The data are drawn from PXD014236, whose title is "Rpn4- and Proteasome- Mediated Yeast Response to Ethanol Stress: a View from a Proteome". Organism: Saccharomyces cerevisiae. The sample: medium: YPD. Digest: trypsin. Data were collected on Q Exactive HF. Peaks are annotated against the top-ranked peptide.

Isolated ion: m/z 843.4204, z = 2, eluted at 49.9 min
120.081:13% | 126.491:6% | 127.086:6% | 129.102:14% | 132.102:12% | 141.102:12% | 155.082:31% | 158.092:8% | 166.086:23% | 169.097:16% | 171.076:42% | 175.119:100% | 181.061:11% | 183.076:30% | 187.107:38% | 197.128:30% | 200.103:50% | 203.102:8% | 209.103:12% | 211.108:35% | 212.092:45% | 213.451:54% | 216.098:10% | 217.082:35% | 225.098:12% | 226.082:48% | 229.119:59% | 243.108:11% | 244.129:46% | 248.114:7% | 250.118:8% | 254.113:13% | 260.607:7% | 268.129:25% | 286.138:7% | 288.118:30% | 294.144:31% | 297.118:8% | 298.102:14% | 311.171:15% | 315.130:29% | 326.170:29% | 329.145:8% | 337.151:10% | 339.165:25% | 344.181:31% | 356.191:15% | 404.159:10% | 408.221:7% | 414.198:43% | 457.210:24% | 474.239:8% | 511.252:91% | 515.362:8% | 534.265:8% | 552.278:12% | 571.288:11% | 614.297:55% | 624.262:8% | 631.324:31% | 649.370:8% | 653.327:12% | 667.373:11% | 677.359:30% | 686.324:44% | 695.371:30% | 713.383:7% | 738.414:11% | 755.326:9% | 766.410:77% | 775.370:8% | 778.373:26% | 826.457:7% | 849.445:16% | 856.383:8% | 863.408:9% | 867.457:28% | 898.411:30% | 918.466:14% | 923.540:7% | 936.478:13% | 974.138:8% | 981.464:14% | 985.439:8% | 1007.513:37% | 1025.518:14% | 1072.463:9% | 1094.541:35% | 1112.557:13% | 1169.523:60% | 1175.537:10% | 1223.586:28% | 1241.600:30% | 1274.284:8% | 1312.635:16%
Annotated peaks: b7 = 766.410; y2-NH3 = 229.119; b10-H2O = 1007.513; b11-H2O = 1094.541; b3 = 344.181; b6 = 695.371; b2-H2O = 197.128; b12 = 1241.600; int. ASE = 288.118; b6-H2O = 677.359; b3-H2O = 326.170; b12-H2O = 1223.586; b8 = 867.457; b13 = 1312.635; b8-H2O = 849.445; y3-H2O = 356.191; b10 = 1025.518; b9-H2O = 936.478; b11 = 1112.557; y1 = 132.102; a6 = 667.373; a7 = 738.414; int. EAQ = 329.145
ID: LTELTHATSASEAQNI
Match probability: 0.99
Could also be: none found
PTMs: none | Chemical formula: C70H116N20O28 | Calculated mass: 1684.8268 Da | Explained intensity: 28% | Bonds covered: 9 of 15 | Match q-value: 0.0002 | Protein's organism: Saccharomyces cerevisiae | Measured neutral mass: 1684.826 Da | Termini: one end was not made by the enzyme | Order not shown by the fragments: L1-E3, L4-H6, S9-A10, Q14-N15